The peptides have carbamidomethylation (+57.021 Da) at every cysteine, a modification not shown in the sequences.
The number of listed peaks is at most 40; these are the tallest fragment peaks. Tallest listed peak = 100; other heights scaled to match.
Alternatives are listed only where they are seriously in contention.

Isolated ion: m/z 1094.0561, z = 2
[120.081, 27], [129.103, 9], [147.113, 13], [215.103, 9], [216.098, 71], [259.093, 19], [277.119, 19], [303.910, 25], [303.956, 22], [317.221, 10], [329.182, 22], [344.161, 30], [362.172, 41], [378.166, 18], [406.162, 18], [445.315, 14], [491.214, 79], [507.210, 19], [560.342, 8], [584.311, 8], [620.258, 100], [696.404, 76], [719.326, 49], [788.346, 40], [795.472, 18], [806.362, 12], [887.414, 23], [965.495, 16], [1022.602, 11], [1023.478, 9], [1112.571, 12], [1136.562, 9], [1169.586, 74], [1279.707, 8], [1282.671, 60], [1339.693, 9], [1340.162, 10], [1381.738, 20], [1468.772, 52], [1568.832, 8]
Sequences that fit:
1. (ac)-ATFEEVSVLGFEEFDKAVK (prob. 90%)
Mods: acetylation on the N-terminus | Chemical formula: C101H151N21O33 | Precursor error: +8.8 ppm | Share of listed intensity explained: 72% | Backbone bonds with an ion: 14 of 18 | Species: Mus musculus | Precursor neutral mass: 2186.098 Da
Ions assigned:
mz,ion
120.081,Imm-F
129.103,y1-H2O
147.113,y1
215.103,b2
259.093,internal EE
277.119,internal FE
317.221,y3
344.161,b3-H2O
362.172,b3
378.166,internal TFE
406.162,internal FEE
445.315,y4
491.214,b4
507.210,internal TFEE
560.342,y5
620.258,b5
719.326,b6
788.346,b7-H2O
806.362,b7
887.414,b8-H2O
965.495,y8
1112.571,y9
1169.586,y10
1282.671,y11
1381.738,y12
1468.772,y13
Another precursor seems to contribute: TNLSSVSDCVQQVVELLQEQNIVPHTTIK/3 at m/z 1093.90, with b2 216.098, b3 329.182, y6 696.404, y7 795.472, y9 1022.602, y11 1279.707

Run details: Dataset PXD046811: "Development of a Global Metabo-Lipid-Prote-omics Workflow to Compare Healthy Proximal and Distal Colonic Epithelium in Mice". In terms of species, the sample is from Mus musculus. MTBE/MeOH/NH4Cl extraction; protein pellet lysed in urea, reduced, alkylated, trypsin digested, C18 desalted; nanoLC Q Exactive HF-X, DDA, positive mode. Recorded for this sample: genotype: wild type; health: healthy. Proteolytic enzyme: trypsin. Note that the data were acquired on Q Exactive HF-X with HCD fragmentation.